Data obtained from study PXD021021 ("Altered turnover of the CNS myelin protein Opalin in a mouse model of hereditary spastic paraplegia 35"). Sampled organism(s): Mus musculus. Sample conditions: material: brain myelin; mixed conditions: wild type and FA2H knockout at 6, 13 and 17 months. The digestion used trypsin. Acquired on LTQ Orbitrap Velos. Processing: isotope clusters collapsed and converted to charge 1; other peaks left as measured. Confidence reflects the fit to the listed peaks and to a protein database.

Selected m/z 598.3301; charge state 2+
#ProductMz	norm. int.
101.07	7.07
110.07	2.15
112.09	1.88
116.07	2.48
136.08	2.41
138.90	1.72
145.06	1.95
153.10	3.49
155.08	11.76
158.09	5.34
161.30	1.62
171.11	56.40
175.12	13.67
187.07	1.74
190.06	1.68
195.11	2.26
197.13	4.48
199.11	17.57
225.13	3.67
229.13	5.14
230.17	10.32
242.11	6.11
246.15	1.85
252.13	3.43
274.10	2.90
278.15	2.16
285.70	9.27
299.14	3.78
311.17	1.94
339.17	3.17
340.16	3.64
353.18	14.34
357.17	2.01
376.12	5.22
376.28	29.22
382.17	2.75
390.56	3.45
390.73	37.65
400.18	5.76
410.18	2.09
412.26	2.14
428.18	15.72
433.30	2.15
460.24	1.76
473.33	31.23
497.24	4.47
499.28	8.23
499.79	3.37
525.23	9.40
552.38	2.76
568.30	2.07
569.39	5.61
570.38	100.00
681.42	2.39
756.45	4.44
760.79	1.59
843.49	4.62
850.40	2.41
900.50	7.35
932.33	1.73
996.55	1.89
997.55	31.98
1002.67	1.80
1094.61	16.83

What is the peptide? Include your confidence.
TPPGSGEPPK[TMT6plex] [99%]

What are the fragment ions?
570.38 is y3 | 171.11 is a2 | 997.55 is y8 | 473.33 is y2 | 376.28 is y1 | 199.11 is b2 | 1094.61 is y9 | 428.18 is internal PGSGE | 353.18 is b4 | 155.08 is internal PG | 230.17 is intact tag | 525.23 is internal PPGSGE | 499.28 is y8^2 | 900.50 is y7 | 242.11 is internal PGS | 497.24 is b6 | 756.45 is y5 | 299.14 is internal PGSG | 252.13 is internal PPG | 339.17 is internal PPGS | 274.10 is internal SGE | 681.42 is y4-18 | 195.11 is internal PP | 278.15 is b3-18 | 145.06 is internal GS | 187.07 is internal GE

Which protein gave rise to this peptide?
Microtubule-associated protein tau (Mapt, P10637), residues 473 to 482.

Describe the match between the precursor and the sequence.
The calculated m/z is 598.3296, so the error is +0.8 ppm.

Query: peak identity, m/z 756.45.
m/z 756.45, ion y5, the last 5 residues (GEPPK), charge 1+.